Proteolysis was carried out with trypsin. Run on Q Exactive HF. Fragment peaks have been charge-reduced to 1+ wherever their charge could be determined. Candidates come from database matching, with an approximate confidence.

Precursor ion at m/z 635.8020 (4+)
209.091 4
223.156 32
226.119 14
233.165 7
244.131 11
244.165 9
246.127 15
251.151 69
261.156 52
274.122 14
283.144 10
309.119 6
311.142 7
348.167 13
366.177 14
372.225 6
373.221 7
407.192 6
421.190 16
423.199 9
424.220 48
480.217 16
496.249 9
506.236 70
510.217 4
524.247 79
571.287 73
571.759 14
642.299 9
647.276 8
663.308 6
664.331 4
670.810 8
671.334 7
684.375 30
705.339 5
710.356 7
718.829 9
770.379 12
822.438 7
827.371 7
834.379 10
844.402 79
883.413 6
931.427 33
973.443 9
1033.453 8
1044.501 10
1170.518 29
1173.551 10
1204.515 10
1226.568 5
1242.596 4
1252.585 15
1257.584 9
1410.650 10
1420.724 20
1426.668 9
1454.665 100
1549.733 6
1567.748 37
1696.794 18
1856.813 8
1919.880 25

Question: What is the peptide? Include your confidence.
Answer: HLDGTPPAEDHLGNLEC[Carbamidomethyl]LFYNK (confidence 99%)

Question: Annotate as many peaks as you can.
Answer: 223.156 is a2 | 244.131 is y2-NH3 | 246.127 is internal-C[Carbamidomethyl]L-CO | 251.151 is b2 | 261.156 is y2 | 274.122 is internal-C[Carbamidomethyl]L | 348.167 is b3-H2O | 366.177 is b3 | 407.192 is y3-NH3 | 421.190 is internal-C[Carbamidomethyl]LF | 423.199 is b4 | 424.220 is y3 | 496.249 is a5 | 506.236 is b5-H2O | 510.217 is internal-PPAED | 524.247 is b5 | 571.287 is y4 | 642.299 is b12++ | 647.276 is internal-PPAEDH | 663.308 is internal-PAEDHL | 670.810 is b13++ | 684.375 is y5 | 718.829 is b14-H2O++ | 827.371 is y6-NH3 | 844.402 is y6 | 973.443 is y7 | 1033.453 is b10 | 1170.518 is b11 | 1257.584 is y10 | 1426.668 is a14 | 1454.665 is b14 | 1549.733 is b15-H2O | 1567.748 is b15 | 1696.794 is b16 | 1856.813 is b17 | 1919.880 is y16